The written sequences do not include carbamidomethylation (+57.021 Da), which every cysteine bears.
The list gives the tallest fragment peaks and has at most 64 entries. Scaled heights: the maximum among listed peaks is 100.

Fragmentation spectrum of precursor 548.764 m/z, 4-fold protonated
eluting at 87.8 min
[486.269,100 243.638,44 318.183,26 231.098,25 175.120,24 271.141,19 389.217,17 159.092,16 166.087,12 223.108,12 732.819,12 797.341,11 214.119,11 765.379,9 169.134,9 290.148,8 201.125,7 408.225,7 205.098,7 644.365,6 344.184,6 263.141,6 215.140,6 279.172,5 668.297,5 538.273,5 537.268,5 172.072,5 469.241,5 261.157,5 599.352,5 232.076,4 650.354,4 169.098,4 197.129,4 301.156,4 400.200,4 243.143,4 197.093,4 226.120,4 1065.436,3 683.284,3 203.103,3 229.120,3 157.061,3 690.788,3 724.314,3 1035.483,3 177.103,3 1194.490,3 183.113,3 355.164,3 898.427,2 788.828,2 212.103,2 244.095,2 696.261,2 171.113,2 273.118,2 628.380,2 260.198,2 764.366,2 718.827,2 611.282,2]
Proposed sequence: VNWFDHVHADNEEIPVDR
Reliability: confident, 99%
Calculated mass: 2191.0083 Da; Bond coverage: 12 of 17; Protein match: Uncharacterized protein (NEMVEDRAFT_v1g232296, A7RUV4); Species: Nematostella vectensis
Peaks accounted for: 175.12: y1 +R, 290.15: y2 +D, 389.22: y3 +V, 486.27: y4 +P, 243.64: y4(2+), 599.35: y5 +I, 214.12: b2 +VN, 400.20: b3 +W, 898.43: b7, 1035.48: b8 +H, 611.28: b10(2+) +AD, 668.30: b11(2+) +N, 732.82: b12(2+) +E, 797.34: b13(2+) +E, 273.12: y2-NH3, 469.24: y4-NH3, 197.09: b2-NH3, 724.31: b12-NH3(2+), 788.83: b13-NH3(2+), 169.13: internal PV-CO, 197.13: internal PV, 244.10: internal NE, 159.09: imm(W)

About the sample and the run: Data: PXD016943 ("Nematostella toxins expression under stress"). The sample under study is from Nematostella vectensis. Sample conditions: material: whole polyps (3 females pooled); strain: North Carolina population; treatment: control (20 °C, normal conditions). Protein cleavage by trypsin. How were the spectra acquired? On Q Exactive, using HCD.